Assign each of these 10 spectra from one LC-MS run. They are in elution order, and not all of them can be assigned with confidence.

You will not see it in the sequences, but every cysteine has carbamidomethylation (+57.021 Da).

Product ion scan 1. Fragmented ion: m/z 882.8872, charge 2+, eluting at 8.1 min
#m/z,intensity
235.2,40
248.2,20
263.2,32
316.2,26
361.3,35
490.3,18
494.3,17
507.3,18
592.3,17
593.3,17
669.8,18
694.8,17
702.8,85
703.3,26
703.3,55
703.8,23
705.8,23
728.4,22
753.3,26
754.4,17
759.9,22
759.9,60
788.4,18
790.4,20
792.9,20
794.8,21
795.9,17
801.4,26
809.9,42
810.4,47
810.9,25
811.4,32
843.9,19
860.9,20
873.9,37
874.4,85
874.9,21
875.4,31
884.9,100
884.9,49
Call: YVENSSQSHENEITQ
Conf.: confident, 99%
Other candidates: none
From protein: Low affinity vacuolar monovalent cation/H(+) antiporter (VNX1, P42839); Position in protein: 453-467; Protein's organism: Saccharomyces cerevisiae; Termini: one end was not made by the enzyme
Assigned peaks: b12^2 702.8; b14^2 809.9; a2 235.2; p-H2O^2 873.9; y3 361.3; b2 263.2; b7-H2O 790.4; y2 248.2; y4 490.3; b5 593.3

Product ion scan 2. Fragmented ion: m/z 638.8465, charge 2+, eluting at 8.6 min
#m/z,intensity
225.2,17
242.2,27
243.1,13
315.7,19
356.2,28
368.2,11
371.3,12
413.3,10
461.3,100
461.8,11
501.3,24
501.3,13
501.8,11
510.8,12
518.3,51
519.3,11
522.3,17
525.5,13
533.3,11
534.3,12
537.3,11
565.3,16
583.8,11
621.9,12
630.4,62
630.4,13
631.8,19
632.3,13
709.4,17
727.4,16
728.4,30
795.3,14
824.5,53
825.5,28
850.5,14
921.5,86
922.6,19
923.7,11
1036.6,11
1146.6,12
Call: LQNPPPPPSTTK
Conf.: confident, 99%
Other candidates: none
From protein: Sphingolipid long chain base-responsive protein PIL1 (PIL1, P53252); Position in protein: 18-29; Protein's organism: Saccharomyces cerevisiae; Termini: one end was not made by the enzyme
Assigned peaks: y9^2 461.3; y9 921.5; y6 630.4; y8 824.5; y10^2 518.3; b3 356.2; y8 13C 825.5; b2 242.2; y6^2 315.7; y9 13C 922.6; b2-NH3 225.2; a5 522.3; y7-H2O 709.4; y7 727.4; y11-NH3 1146.6; y5 or b5-NH3 533.3

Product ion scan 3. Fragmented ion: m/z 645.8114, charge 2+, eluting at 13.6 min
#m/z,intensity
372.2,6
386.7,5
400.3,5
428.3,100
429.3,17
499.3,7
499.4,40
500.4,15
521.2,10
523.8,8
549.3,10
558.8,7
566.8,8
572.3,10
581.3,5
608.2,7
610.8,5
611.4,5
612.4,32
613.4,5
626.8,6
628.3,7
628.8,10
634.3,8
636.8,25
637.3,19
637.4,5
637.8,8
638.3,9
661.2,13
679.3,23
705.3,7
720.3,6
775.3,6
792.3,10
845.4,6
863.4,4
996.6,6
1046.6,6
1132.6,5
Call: unidentified

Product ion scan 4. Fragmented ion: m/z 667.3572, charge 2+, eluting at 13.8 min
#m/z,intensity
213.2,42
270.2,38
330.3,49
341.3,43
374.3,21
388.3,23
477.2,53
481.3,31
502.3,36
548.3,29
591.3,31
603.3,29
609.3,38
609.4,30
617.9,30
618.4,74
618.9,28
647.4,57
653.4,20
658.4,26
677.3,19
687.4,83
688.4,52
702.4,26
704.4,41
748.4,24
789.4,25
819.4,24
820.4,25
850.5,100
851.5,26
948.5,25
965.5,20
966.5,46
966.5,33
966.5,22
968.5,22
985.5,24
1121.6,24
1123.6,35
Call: VLGVDYGQQNIK
Conf.: confident, 99%
Other candidates: none
From protein: Heat shock protein 70 homolog LHS1 (LHS1, P36016); Position in protein: 22-33; Protein's organism: Saccharomyces cerevisiae; Termini: one end was not made by the enzyme
Assigned peaks: y7 850.5; y6 687.4; b6 647.4; a4 341.3; b2 213.2; b7 704.4; b3 270.2; y4 502.3; y11^2 617.9; y7 13C 851.5; p-H2O^2 658.4; y8-NH3 948.5; y10 1121.6; y3 374.3; y8 965.5

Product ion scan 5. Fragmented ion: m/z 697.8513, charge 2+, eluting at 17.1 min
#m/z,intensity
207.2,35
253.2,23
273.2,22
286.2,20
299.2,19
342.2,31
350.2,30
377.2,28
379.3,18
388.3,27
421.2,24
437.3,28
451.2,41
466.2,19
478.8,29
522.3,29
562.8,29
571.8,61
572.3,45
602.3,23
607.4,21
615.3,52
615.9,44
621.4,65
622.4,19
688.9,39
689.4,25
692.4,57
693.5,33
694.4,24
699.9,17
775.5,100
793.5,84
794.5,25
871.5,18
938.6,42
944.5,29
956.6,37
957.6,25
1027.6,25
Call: LIAHSVATYADSF
Conf.: confident, 99%
Other candidates: none
From protein: Aminopeptidase Y (APE3, P37302); Position in protein: 492-504; Protein's organism: Saccharomyces cerevisiae; Termini: one end was not made by the enzyme
Assigned peaks: b8-H2O 775.5; b8 793.5; b6 621.4; b11^2 571.8; b7 692.4; b12^2 615.3; b9-H2O 938.6; p-H2O^2 688.9; b9 956.6; b7 13C 693.5; y3-H2O 350.2; b9^2 478.8; b5 522.3; b8 13C 794.5; b9 13C 957.6; b10 1027.6; y4-H2O 421.2; y5 602.3; y2 253.2; b6 13C 622.4

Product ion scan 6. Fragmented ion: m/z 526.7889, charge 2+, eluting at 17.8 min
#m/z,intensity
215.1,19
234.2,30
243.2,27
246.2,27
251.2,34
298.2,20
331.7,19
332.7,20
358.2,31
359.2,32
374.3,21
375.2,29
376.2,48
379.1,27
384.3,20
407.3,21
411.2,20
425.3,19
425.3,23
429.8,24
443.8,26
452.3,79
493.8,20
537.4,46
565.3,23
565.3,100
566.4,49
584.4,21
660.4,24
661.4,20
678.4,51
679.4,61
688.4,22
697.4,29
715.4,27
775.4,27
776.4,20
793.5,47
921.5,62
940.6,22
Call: LHSNILNEI
Conf.: confident, 99%
Other candidates: none
From protein: Protein MEH1 (MEH1, Q02205); Position in protein: 160-168; Protein's organism: Saccharomyces cerevisiae; Termini: one end was not made by the enzyme
Assigned peaks: b5 565.3; b4 452.3; b8 921.5; b6 678.4; b5 13C 566.4; b2 251.2; y3-NH3 358.2; b2-NH3 234.2; y3 375.2; y6-H2O 697.4; y2-H2O 243.2; y6 715.4; b7-NH3 775.4; b6-H2O 660.4; y5-NH3 584.4

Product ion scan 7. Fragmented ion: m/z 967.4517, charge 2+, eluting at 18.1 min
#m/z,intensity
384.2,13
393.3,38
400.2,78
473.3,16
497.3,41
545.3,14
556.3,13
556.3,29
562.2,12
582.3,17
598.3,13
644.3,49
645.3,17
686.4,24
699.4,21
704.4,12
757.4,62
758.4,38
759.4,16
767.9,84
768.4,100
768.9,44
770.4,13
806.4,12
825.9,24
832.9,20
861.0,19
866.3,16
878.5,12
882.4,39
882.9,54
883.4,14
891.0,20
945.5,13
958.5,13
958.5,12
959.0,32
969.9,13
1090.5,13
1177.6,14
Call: AVNDPFISNDYAAYM(ox)VK
Conf.: confident, 99%
Other candidates: none
From protein: Glyceraldehyde-3-phosphate dehydrogenase 1 (TDH1, P00360); Position in protein: 30-46; Protein's organism: Saccharomyces cerevisiae; Termini: one end was not made by the enzyme
Assigned peaks: y13^2 767.9; b4 400.2; b7 757.4; b6 644.3; b5 497.3; y15^2 882.4; y3 393.3; b7 13C 758.4; y4 556.3; b6 13C 645.3; y10 1177.6; y9 1090.5

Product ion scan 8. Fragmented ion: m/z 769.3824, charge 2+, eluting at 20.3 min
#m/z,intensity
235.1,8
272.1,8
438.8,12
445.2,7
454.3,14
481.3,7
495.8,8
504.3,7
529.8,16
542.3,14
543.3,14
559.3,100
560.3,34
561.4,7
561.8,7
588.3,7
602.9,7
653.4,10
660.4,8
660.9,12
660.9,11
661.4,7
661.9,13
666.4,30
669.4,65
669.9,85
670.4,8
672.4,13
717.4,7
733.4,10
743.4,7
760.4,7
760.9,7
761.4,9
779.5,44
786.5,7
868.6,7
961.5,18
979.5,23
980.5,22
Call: EAPGNFHILPIDQS
Conf.: possible, 60%
Other candidates: none
Assigned peaks: y5 559.3; y12^2 669.4; y5 13C 560.3; b9 979.5; b9-H2O 961.5; y5-NH3 542.3; y6 672.4; y12-H2O^2 660.4; y4-NH3 445.2; p-H2O^2 760.4; a6 588.3

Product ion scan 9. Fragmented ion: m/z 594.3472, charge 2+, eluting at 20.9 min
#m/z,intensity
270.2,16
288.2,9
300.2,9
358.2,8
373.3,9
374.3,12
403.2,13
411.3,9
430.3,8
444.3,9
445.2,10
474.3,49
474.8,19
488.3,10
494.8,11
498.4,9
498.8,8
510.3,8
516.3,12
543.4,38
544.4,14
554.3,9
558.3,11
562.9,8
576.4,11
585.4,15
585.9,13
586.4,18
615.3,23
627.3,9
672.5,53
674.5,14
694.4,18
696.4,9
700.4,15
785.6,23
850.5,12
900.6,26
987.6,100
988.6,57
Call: SLSDLEIGIIK
Conf.: confident, 99%
Other candidates: none
From protein: Peptidyl-prolyl cis-trans isomerase FPR2 (FPR2, P32472); Position in protein: 19-29; Protein's organism: Saccharomyces cerevisiae; Termini: one end was not made by the enzyme
Assigned peaks: y9 987.6; y9 13C 988.6; y6 672.5; y5 543.4; y8 900.6; y7 785.6; b3-H2O 270.2; p-H2O^2 585.4; y5 13C 544.4; b4 403.2; b5 516.3; a5 488.3; b3 288.2; y3 373.3; b6-H2O 627.3; b5-H2O 498.4; y4 430.3

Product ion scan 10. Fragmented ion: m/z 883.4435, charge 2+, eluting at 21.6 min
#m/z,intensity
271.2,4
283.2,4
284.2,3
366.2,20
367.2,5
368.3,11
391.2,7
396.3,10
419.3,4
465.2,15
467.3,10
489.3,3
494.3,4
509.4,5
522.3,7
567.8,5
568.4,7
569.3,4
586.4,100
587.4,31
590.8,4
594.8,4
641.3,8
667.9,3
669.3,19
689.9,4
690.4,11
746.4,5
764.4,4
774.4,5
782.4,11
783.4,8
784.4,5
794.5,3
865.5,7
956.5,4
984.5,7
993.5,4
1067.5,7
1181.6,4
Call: SDYVGFINNGIPAGGIAT
Conf.: probable, 90%
Other candidates: none
From protein: Aminopeptidase Y (APE3, P37302); Position in protein: 437-454; Protein's organism: Saccharomyces cerevisiae; Termini: one end was not made by the enzyme
Assigned peaks: y7 586.4; y7 13C 587.4; b3 366.2; b6 669.3; b4 465.2; b7 782.4; a6 641.3; y7-H2O 568.4; y11 984.5; b10 1067.5; b5 522.3; b3 13C 367.2; b7-H2O 764.4; a5 494.3; b9-NH3 993.5; y6 489.3

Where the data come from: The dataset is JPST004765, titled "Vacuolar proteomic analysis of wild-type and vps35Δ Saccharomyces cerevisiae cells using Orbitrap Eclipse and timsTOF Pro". The sample comes from Saccharomyces cerevisiae. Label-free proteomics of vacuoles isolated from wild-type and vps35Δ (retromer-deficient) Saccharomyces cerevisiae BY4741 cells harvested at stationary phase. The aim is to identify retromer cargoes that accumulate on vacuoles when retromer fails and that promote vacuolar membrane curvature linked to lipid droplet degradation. Proteolysis was carried out with trypsin. Fragment masses are of low resolution, good to about 0.5 m/z.